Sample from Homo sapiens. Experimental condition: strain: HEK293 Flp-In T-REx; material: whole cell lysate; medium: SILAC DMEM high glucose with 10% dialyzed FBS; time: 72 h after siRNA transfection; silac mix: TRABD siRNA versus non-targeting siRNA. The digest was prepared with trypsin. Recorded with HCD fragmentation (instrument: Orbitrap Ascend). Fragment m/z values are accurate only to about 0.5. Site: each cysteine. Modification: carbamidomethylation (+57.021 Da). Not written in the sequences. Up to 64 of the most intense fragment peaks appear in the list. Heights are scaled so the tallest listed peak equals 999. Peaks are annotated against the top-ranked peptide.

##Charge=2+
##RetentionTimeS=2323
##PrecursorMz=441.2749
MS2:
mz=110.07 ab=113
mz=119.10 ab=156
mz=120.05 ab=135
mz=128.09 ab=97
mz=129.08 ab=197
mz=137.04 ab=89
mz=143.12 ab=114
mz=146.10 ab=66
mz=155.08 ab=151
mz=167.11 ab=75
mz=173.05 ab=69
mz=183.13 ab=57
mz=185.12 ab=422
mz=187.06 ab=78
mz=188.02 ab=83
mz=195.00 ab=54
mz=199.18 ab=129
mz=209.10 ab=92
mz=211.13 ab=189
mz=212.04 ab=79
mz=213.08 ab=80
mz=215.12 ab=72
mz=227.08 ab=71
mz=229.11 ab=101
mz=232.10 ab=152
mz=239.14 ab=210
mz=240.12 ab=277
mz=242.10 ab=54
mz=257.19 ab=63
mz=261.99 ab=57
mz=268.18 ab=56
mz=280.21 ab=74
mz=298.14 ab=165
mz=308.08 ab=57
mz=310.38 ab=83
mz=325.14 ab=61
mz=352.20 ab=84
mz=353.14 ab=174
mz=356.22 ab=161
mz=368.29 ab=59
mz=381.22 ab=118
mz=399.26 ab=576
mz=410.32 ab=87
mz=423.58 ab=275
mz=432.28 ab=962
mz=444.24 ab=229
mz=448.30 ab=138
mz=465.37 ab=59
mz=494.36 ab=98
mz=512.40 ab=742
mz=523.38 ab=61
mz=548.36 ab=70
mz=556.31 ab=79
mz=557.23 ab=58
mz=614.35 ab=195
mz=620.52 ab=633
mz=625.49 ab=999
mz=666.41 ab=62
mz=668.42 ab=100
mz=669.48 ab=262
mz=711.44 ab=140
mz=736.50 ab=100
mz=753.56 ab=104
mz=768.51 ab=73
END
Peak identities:
y1-18 167.11
y1 185.12
a2 229.11
b2-18 239.14
b2-17 240.12
b2 257.19
y2-18 280.21
y2 298.14
b3-18 352.20
b3-17 353.14
y3-18 381.22
y3 399.26
parent-18^2 432.28
b4-18 465.37
y4-18 494.36
y4 512.40
a5 556.31
y5 625.49
y6-17 736.50
y6 753.56
Sequence: QQLLTLR[Label:13C(6)15N(4)] [confident, 98%]
Modifications: a heavy SILAC label on R7
Calculated monoisotopic mass: 880.5370 Da
Error: -2.0 ppm
Backbone bonds with an ion: 6 of 6
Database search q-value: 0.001
Order not fixed by the main ion series: none